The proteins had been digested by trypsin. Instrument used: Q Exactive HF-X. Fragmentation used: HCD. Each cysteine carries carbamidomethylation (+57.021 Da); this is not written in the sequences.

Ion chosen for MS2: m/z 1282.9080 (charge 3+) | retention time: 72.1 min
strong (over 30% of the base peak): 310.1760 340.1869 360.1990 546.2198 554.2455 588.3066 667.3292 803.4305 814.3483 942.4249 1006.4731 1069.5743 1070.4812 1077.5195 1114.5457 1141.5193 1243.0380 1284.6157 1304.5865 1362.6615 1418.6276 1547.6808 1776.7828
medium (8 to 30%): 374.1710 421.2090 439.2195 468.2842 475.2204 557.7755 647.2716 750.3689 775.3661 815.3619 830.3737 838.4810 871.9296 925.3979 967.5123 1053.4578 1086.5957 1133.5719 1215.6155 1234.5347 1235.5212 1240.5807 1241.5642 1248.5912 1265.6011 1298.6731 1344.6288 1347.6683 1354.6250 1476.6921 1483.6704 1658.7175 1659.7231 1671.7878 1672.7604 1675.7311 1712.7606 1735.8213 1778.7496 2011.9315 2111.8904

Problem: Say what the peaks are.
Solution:
310.1760,y2
340.1869,int(PEL)
374.1710,int(PFE)
421.2090,y3-H2O
439.2195,y3
468.2842,int(PELK)
475.2204,b4
546.2198,int(PFEGD)
554.2455,y4
588.3066,b5
667.3292,y5
750.3689,y6-CH4SO
803.4305,b7
925.3979,y7-NH3
942.4249,y7
1053.4578,y8-NH3
1070.4812,y8
1077.5195,y9-CH4SO
1086.5957,b10
1141.5193,y9
1215.6155,b11
1240.5807,y10-CH4SO
1243.0380,y20 2+
1298.6731,b12-CH4SO
1304.5865,y10
1354.6250,y11-CH4SO
1362.6615,b12
1418.6276,y11
1483.6704,y12-CH4SO
1547.6808,y12
1658.7175,y13-NH3
1659.7231,y13-NH3 isotope
1675.7311,y13
1735.8213,b15
1776.7828,y14
2111.8904,y17

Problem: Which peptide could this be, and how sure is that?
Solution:
#1 FTPELKSPSVEM[Oxidation]PFEGDYTQENYAQQM[Oxidation]IDEYK	almost certain, 99%